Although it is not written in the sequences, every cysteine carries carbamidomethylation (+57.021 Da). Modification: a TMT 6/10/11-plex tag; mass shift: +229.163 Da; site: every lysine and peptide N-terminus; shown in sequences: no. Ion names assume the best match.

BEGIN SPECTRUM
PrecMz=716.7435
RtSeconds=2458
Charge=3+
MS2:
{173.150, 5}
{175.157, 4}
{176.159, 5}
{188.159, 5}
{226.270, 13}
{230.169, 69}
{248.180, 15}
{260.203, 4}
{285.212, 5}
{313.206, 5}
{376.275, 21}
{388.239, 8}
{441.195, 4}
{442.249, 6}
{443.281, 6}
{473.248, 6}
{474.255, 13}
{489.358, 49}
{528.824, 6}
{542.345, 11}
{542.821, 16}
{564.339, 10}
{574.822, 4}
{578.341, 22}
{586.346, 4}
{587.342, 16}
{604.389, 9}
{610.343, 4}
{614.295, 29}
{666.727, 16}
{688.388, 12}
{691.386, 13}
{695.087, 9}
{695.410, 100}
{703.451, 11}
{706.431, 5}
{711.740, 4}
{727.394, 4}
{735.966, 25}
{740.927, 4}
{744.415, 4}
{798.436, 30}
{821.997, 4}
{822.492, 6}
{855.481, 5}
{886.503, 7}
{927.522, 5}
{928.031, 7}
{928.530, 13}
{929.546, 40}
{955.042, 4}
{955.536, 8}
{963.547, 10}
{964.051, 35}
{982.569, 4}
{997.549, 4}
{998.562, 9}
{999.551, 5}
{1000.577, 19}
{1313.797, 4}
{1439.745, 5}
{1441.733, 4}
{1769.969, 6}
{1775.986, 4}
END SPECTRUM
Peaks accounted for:
695.410,prec-CH4SO(3+)
230.169,whole tag
489.358,y2
929.546,y6
614.295,b4-CH4SO
735.966,y9(2+)
376.275,y1
1000.577,y7
703.451,y4
604.389,y3
886.503,y12(2+)
442.249,b2-CH4SO
822.492,y11(2+) 13C
982.569,y7-H2O
441.195,int. PEVD
610.343,b7(2+)
821.997,y11(2+)
574.822,b6(2+)
Suggested sequence: M[+15.9949]EGDLKAPEVDIK
Est. probability: 99%
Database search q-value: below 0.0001; Source protein: Neuroblast differentiation-associated protein AHNAK (AHNAK, Q09666); Taxon: Homo sapiens

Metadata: Sample organism: Homo sapiens. Sample details: strain: SaOS-2; material: osteosarcoma cells; tmt mix: MST4 overexpression and empty vector control, three replicates each. Enzymatic digestion was performed using trypsin. The peptide ions were fragmented by HCD; the mass spectrometer was Orbitrap Fusion.